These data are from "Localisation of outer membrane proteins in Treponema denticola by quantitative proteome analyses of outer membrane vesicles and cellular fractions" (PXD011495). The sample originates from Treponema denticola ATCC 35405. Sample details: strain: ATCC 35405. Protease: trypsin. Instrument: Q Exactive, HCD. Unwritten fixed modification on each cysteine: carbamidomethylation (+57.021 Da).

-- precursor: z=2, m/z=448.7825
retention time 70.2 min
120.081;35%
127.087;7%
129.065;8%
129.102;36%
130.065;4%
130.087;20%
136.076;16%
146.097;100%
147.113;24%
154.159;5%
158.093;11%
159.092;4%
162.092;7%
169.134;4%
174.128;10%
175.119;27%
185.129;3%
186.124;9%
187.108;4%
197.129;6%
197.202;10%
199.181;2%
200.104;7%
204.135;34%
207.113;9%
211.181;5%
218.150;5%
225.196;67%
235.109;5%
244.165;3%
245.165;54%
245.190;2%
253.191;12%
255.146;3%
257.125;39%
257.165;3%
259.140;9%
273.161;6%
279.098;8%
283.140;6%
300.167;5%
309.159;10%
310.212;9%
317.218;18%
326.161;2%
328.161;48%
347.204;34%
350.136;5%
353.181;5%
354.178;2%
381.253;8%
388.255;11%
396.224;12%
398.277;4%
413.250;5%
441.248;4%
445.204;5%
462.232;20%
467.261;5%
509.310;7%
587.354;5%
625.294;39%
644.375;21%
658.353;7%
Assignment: [+26.0157]-ILGAQAIGK
Posterior probability: 0.90
Alternatives: none
Theoretical neutral mass: 895.5491 Da
Mass error: +1.5 ppm
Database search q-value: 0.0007
Species: Treponema denticola
Precursor neutral mass: 895.550 Da
Order not fixed by the main ion series: I1-L2
Interpreted peaks:
- 129.102: y1-H2O
- 130.087: y1-NH3
- 147.113: y1
- 186.124: y2-H2O
- 187.108: y2-NH3
- 204.135: y2
- 225.196: a2
- 253.191: b2
- 257.125: int GAQ
- 310.212: b3
- 317.218: y3
- 328.161: int GAQA
- 381.253: b4
- 388.255: y4
- 509.310: b5
- 587.354: y6
- 644.375: y7